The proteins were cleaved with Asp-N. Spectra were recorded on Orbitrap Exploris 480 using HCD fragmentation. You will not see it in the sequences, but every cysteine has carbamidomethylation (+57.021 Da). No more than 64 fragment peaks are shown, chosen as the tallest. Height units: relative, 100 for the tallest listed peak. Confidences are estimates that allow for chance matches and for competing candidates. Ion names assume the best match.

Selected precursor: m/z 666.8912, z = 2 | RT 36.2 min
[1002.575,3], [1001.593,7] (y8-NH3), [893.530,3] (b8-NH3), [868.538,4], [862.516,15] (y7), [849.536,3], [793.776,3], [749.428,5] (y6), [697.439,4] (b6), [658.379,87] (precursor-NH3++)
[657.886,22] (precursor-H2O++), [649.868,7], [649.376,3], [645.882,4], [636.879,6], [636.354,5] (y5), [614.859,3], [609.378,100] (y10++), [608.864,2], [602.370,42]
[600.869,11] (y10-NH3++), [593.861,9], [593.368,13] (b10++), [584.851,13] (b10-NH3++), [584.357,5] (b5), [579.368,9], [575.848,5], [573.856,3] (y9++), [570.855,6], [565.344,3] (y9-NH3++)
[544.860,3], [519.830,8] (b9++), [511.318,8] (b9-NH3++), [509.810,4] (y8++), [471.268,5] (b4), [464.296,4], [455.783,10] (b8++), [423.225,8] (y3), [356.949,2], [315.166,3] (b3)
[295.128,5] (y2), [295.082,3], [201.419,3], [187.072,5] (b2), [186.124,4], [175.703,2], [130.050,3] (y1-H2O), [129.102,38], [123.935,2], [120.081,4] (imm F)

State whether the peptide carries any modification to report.
No.

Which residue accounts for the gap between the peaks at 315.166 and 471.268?
The gap equals 156.102 and corresponds to arginine (R), which has a residue mass of 156.101.

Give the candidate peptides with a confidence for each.
DAKRLIGRKFE
Confidence: 0.99

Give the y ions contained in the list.
y2, y3, y5, y6, y7, y8, y9 and y10.

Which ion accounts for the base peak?
The annotation at m/z 609.378 is y10++, which stands for the last 10 residues (AKRLIGRKFE), charge 2+.

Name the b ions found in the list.
b2, b3, b4, b5, b6, b8, b9 and b10.

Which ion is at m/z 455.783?
What appears at m/z 455.783 is b8++, namely the first 8 residues (DAKRLIGR), charge 2+.